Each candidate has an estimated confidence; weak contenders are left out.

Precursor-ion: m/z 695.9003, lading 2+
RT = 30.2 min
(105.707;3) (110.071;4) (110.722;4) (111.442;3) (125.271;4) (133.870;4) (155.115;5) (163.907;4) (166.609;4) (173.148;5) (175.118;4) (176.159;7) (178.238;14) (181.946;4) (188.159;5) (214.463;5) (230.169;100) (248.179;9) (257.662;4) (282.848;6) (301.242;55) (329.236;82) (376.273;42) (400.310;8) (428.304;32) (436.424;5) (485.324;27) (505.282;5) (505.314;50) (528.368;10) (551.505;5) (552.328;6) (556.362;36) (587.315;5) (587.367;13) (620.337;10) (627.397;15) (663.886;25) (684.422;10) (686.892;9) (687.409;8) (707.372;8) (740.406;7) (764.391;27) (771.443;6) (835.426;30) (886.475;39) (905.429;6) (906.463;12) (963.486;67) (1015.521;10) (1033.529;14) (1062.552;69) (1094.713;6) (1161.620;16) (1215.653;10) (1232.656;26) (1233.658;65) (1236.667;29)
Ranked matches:
1. (+229.16)-VVGAAGSDEK(+229.16) 99%
Modifications: a TMT 6/10/11-plex tag on the N-terminus and a TMT 6/10/11-plex tag on K10; Elemental formula: C54[13C]8H105N13[15N]2O20; Precursor error: -0.6 ppm; Intensity explained: 68%; Bonds covered: 9 of 9; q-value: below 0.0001; Source protein: Prostaglandin reductase 1 (PTGR1, A0ABI7WG65); Location: 202-211; Measured neutral mass: 1389.786 Da; Residues the ladder does not order: none
Fragment annotation: intact tag (230.169), a1 (301.242), b1 (329.236), y1 (376.273), a2 (400.310), b2 (428.304), b3 (485.324), y2 (505.314), a4 (528.368), b4 (556.362), y3 (620.337), b5 (627.397), b6 (684.422), precursor-H2O(2+) (686.892), y4 (707.372), y5 (764.391), b7 (771.443), y6 (835.426), b8 (886.475), y7 (906.463), y8 (963.486), b9 (1015.521), y9 (1062.552)

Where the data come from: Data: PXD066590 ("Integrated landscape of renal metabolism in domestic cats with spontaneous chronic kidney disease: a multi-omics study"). The biological material was derived from Felis catus. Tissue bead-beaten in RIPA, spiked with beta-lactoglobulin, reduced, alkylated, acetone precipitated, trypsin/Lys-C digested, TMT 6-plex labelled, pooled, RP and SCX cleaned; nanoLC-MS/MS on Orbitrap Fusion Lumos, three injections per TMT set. Conditions of this sample: material: kidney cortex. Proteolysis: trypsin. The mass spectrometer used for acquisition was Orbitrap Fusion Lumos.